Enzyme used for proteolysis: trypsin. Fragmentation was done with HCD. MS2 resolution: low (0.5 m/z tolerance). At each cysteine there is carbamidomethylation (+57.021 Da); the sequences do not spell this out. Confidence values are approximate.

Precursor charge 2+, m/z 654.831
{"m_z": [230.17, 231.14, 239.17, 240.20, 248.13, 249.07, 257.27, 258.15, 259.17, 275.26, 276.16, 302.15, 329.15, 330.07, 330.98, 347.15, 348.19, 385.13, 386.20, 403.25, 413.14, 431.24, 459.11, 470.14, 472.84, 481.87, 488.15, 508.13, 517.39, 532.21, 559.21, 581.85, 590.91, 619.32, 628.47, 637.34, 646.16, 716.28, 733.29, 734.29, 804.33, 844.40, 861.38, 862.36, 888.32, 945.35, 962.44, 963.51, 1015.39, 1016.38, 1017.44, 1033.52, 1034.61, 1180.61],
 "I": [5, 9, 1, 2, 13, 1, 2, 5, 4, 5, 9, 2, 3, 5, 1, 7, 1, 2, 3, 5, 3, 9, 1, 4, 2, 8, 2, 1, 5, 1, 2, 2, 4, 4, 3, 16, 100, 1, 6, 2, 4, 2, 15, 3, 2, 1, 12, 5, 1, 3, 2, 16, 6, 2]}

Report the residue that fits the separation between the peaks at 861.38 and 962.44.
The distance between the peaks is 101.06, which fits the residue mass of threonine (T), 101.05.

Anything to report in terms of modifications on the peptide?
No, none.

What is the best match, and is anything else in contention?
QFATGANSEQKK [confident]

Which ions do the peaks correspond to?
248.13  a2
257.27  y2-18
275.26  y2
276.16  b2
329.15  b3-18
330.07  b3-17
347.15  b3
386.20  y3-17
403.25  y3
431.24  b4-17 or y8^2
481.87  y9^2
488.15  b5-17
517.39  y10^2
590.91  y11^2
619.32  y5
646.16  prec-18^2
733.29  y6
734.29  y6 M+1
804.33  y7
861.38  y8
862.36  y8 M+1
888.32  b9-18
962.44  y9
963.51  y9 M+1
1016.38  b10-18
1033.52  y10
1034.61  y10 M+1

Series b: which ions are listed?
b2 and b3.